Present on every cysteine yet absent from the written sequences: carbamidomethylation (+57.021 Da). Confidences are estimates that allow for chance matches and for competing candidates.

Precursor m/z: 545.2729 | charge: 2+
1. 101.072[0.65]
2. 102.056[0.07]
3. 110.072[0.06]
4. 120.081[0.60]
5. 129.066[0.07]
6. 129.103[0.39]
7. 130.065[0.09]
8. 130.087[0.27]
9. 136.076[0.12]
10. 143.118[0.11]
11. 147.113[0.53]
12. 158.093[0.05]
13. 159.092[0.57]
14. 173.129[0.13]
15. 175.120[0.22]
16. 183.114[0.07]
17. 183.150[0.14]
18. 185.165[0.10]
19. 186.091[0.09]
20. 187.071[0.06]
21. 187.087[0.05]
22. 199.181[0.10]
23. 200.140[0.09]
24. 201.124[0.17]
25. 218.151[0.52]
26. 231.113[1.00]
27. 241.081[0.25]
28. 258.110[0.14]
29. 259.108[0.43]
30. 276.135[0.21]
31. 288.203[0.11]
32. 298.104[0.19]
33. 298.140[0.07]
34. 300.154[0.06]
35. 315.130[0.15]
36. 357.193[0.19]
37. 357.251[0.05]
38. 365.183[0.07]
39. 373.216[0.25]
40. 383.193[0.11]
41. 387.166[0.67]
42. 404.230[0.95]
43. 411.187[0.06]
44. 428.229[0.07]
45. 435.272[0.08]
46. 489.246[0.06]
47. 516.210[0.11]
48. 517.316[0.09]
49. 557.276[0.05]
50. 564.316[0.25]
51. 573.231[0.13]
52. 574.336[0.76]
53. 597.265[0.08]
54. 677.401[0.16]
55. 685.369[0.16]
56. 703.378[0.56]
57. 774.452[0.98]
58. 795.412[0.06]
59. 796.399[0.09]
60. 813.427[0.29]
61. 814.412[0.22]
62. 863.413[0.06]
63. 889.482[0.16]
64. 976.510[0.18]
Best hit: (pyro)-QFQEGIWAK
Conf.: confident, 99%
Elemental formula: C52H72N12O14
Calculated mass: 1088.5291 Da
Mass error: +2.0 ppm
Share of listed intensity explained: 68%
From protein: Alanine aminotransferase, putative (TB927.1.3950, Q4GYI2)
Position in protein: 559-567
Protein's organism: Trypanosoma brucei
Observed mass: 1088.531 Da
Stretches of unproven order: Q1-F2
Fragment assignments: 147.113 -> y1+, 218.151 -> y2+, 404.230 -> y3+, 517.316 -> y4+, 574.336 -> y5+, 703.378 -> y6+, 259.108 -> b2+, 387.166 -> b3+, 516.210 -> b4+, 573.231 -> b5+, 129.103 -> y1-H2O+, 130.087 -> y1-NH3+, 200.140 -> y2-H2O+, 201.124 -> y2-NH3+, 685.369 -> y6-H2O+, 813.427 -> y7-H2O+, 814.412 -> y7-NH3+, 231.113 -> a2+, 187.071 -> int EG, 258.110 -> int QE, 276.135 -> int FQ, 300.154 -> int EGI, 315.130 -> int QEG, 357.193 -> int GIW, 428.229 -> int GIWA, 101.072 -> imm. Q, 102.056 -> imm. E, 120.081 -> imm. F, 159.092 -> imm. W

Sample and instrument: Sample origin: Trypanosoma brucei. Protease: trypsin. Measurements were performed with Q Exactive as the instrument. Fragment m/z values are singly charged equivalents where a charge could be assigned, and as recorded otherwise.